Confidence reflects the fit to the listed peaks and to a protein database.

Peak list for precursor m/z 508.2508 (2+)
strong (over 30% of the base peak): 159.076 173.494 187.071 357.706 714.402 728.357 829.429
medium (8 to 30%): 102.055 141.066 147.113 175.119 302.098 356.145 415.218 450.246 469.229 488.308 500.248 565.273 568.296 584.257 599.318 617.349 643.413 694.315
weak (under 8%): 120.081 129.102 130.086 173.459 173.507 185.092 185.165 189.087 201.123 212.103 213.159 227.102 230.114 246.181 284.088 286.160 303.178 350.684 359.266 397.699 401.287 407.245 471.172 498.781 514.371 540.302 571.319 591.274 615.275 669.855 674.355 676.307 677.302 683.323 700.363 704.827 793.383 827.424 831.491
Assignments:
m/z 147.113: y1 +K
m/z 246.181: y2 +V
m/z 359.266: y3 +L
m/z 488.308: y4 +E
m/z 617.349: y5 +E
m/z 714.402: y6 +P
m/z 357.706: y6++
m/z 829.429: y7 +D
m/z 415.218: y7++
m/z 187.071: b2 +N(+0.98)A
m/z 302.098: b3 +D
m/z 129.102: y1-H2O
m/z 130.086: y1-NH3
m/z 284.088: b3-H2O
m/z 159.076: a2
m/z 185.165: int LV-CO
m/z 213.159: int LV
m/z 227.102: int PE
m/z 356.145: int PEE
m/z 469.229: int PEEL
m/z 471.172: int DPEE
m/z 568.296: int PEELV
m/z 102.055: imm E
ID: N(+0.98)ADPEELVK - 98%
Elemental formula: C43H70N10O18; Error: +0.1 ppm; Explained intensity: 55%; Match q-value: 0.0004; Precursor neutral mass: 1014.487 Da

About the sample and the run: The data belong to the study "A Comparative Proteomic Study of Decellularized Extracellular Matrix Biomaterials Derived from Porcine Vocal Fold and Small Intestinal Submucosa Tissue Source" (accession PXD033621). Sample origin: Sus scrofa. Sample details: material: small intestinal submucosa; treatment: decellularized (commercial). The proteins underwent trypsin digestion. Mass spectrometer: Orbitrap Fusion.